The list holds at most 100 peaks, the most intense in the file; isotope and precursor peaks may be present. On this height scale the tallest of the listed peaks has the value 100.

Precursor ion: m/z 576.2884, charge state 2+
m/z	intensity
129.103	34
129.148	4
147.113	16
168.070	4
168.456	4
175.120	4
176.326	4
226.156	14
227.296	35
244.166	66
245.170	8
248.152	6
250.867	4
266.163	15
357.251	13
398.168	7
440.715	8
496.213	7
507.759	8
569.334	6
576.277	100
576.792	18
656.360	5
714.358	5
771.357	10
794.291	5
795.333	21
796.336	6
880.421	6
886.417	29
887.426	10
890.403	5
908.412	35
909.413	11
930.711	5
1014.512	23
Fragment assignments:
147.113: y1 +K
244.166: y2 +P
357.251: y3 +L
569.334: y5 +PD
656.360: y6 +S
886.417: y8 +DD
1014.512: y9 +K
507.759: y9^2+
266.163: b2 +HK
496.213: b4 +DD
795.333: b7 +SPD
398.168: b7^2+
908.412: b8 +L
129.103: y1-H2O
226.156: y2-H2O
248.152: b2-H2O
890.403: b8-H2O
880.421: a8
245.170: y2 isotope
796.336: b7 isotope
887.426: y8 isotope
909.413: b8 isotope
Proposed peptide: HKDDSPDLPK (99%)
Formula: C49H78N14O18
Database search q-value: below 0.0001
Protein match: Albumin (ALB, P02769)
Protein positions: 129-138
Protein's organism: Bos taurus
Observed mass: 1150.562 Da
Specificity: one end was not made by the enzyme
Order not shown by the fragments: P6-D7

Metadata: Species: Arabidopsis thaliana. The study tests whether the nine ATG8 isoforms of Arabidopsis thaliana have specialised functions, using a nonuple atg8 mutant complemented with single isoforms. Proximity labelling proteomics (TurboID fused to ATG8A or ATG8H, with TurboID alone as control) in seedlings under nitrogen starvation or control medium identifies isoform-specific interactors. Recorded for this sample: strain: Col-0; material: seedlings, 7-day-old; extract: streptavidin pull-down of biotinylated proteins, on-bead trypsin digest. Proteins were cut into peptides with trypsin. Fragmentation was carried out by HCD, with Orbitrap Exploris 480 as the instrument.